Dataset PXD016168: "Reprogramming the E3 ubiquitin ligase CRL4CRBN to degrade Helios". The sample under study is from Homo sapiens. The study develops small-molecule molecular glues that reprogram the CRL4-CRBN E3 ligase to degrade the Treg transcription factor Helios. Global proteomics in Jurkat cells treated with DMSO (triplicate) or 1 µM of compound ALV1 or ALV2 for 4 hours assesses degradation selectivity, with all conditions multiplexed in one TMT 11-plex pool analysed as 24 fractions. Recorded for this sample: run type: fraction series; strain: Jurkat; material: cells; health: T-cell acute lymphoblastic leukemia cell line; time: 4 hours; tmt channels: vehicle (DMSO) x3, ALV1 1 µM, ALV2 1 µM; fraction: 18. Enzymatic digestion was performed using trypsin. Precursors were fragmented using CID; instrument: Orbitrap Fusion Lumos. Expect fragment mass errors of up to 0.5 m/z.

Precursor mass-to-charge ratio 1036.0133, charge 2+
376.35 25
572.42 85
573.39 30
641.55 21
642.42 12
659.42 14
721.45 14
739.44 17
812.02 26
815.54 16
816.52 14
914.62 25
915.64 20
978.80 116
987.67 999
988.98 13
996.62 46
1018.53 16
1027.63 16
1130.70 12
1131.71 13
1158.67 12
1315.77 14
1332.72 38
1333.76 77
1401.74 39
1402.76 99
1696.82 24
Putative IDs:
  (tmt)-EWNGVVSESDS(ph)PVK(tmt) | 0.90
Mods: a TMT 6/10/11-plex tag on the N-terminus, phosphorylation on S11 and a TMT 6/10/11-plex tag on K14 | Molecular formula: C82[13C]8H142N19[15N]2O32P | Monoisotopic mass: 2070.0076 Da | Error: +2.1 ppm | Explained intensity: 19% | Protein: DNA ligase 1 (LIG1, P18858) | Location: 41-54 | Measured neutral mass: 2070.012 Da | Order not shown by the fragments: E1-N3, G4-V5, S7-E8, S9-D10, P12-V13
Fragment assignments:
y1 376.35
y3 572.42
y4 739.44
b3 659.42
b5 815.54
b6 914.62
b8 1130.70
b10 1332.72
y4-98 641.55
y4-18 721.45
y9-98 1158.67
b11-98 1401.74
y3 iso1 573.39